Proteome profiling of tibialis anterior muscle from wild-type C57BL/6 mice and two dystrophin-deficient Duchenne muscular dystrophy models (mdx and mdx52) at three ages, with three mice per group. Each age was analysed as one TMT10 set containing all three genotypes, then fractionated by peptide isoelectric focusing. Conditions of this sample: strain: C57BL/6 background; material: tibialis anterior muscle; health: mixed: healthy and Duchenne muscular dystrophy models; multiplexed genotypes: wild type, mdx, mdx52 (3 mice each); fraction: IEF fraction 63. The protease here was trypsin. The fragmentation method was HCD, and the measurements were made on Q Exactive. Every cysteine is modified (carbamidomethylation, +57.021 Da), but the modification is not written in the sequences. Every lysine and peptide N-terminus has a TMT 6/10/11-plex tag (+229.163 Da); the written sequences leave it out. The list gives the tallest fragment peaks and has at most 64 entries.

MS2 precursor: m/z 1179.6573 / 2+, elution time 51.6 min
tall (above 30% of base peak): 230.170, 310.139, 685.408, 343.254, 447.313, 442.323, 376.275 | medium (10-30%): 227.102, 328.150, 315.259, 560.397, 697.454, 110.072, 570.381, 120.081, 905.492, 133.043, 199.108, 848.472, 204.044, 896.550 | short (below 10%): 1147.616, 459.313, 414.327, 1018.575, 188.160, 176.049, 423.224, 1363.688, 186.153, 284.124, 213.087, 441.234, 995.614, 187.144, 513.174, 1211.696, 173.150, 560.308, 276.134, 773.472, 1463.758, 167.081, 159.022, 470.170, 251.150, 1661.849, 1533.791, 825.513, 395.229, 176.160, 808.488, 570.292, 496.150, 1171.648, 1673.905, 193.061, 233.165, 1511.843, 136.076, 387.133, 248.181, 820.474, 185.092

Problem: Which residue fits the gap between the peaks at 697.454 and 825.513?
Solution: The gap is 128.059, which matches glutamine (Q), residue mass 128.059.

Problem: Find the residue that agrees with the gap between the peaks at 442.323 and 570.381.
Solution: The gap comes to 128.058. The residue that fits is glutamine (Q), residue mass 128.059.

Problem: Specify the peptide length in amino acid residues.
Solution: Peptide length = 17 residues.

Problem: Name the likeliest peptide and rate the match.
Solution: {"LVQDYGLESEVAQHLAK": "99%"}

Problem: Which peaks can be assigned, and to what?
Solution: immonium H at 110.072; immonium Y at 136.076; whole tag at 230.170; int(HL) at 251.150; a1 at 315.259; b1 at 343.254; y1 at 376.275; a2 at 414.327; b2 at 442.323; y2 at 447.313; y3 at 560.397; b3 at 570.381; b4 at 685.408; y4 at 697.454; y5-NH3 at 808.488; a5 at 820.474; y5 at 825.513; b5 at 848.472; y6 at 896.550; b6 at 905.492; y7 at 995.614; b7 at 1018.575; b8 at 1147.616; y9 at 1211.696; b10 at 1363.688; b12 at 1533.791; b13 at 1661.849; y13 at 1673.905

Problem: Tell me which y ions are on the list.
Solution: y1, y2, y3, y4, y5, y6, y7, y9 and y13.

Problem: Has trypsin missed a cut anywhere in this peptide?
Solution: No missed sites.